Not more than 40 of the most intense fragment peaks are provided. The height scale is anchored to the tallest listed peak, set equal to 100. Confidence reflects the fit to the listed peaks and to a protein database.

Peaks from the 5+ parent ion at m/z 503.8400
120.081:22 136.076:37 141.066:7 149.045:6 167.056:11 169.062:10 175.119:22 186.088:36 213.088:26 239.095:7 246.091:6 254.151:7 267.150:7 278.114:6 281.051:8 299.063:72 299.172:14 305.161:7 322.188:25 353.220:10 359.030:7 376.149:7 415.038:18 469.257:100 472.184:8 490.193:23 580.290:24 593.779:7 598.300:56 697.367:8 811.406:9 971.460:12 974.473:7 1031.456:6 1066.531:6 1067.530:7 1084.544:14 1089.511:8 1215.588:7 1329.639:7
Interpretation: ANIVAYHDSIMNPDYNVEFFR 99%
Molecular formula: C114H163N29O34S | Theoretical neutral mass: 2514.1638 Da | Intensity explained: 75% | Observed mass: 2514.164 Da | Order taken from the database: A1-N2, V4-S9
Labelled peaks: 120.08 imm(F), 136.08 imm(Y), 169.06 b2-NH3+, 175.12 y1+, 186.09 b2+, 213.09 int. PD, 246.09 int. MN, 278.11 int. YN, 299.17 b3+, 305.16 y2-NH3+, 322.19 y2+, 376.15 int. PDY, 469.26 y3+, 490.19 int. NPDY, 580.29 y4-H2O+, 593.78 y9++, 598.30 y4+, 697.37 y5+, 811.41 y6+, 971.46 b9+, 974.47 y7+, 1066.53 b10-H2O+, 1067.53 b10-H2O+ isotope, 1084.54 b10+, 1089.51 y8+, 1215.59 b11+, 1329.64 b12+

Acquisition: Sample origin: Homo sapiens. Protease for the digest: trypsin. Fragmented using HCD.